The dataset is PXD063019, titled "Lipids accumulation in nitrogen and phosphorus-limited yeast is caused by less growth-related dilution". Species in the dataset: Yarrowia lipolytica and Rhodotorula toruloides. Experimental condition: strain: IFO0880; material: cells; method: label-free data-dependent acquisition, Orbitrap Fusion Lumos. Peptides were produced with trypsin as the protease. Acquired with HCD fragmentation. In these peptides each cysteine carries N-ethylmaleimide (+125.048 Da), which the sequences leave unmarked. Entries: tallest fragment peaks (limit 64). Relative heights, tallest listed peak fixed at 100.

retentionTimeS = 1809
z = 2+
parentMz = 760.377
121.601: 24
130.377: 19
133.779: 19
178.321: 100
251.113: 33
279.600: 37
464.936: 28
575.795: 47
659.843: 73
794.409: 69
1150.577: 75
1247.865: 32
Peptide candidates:
- NSPAPSATPSPPGSPR: 60%
Precursor neutral mass: 1518.739 Da
Peak assignments: 575.795 = y12 2+; 659.843 = y14 2+; 794.409 = y8; 1150.577 = y12